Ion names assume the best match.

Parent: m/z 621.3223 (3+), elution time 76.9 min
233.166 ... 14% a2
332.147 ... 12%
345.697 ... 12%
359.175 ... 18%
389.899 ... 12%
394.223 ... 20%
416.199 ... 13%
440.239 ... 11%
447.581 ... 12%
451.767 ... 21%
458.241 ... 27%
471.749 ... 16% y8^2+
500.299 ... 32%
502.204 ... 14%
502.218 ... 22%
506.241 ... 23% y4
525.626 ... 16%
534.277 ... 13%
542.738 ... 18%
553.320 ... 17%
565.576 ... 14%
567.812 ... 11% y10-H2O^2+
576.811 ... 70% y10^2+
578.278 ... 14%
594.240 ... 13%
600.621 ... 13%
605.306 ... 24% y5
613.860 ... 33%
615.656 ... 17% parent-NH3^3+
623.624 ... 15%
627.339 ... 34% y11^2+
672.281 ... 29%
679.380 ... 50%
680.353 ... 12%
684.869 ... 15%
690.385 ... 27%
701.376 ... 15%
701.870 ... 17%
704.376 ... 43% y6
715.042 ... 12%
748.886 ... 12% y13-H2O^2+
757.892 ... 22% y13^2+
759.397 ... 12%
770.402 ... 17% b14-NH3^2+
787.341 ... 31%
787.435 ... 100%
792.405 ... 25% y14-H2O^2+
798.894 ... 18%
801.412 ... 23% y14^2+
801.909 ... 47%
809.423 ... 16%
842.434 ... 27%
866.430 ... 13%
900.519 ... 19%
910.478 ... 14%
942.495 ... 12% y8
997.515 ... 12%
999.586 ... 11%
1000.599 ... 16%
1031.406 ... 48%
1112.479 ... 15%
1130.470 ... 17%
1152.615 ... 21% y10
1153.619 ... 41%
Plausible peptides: {"FLSNFTPLTHVVEAMR": 0.99}
Formula: C85H132N22O23S; Theoretical neutral mass: 1860.9556 Da; Mass error: -5.7 ppm; Observed mass: 1860.945 Da; Stretches of unproven order: F1-L2, N4-F5, P7-L8, T9-H10, E13-R16

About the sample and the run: Biological source: Adineta vaga. Bdelloid rotifer Adineta vaga was exposed to X-ray radiation and its soluble proteome was compared with non-irradiated animals at several times after irradiation. The aim was to find proteins induced by ionizing radiation, such as a horizontally acquired DNA ligase. The sample: material: whole animal soluble protein extract. The proteins had been digested by trypsin. These spectra were measured on timsTOF Pro.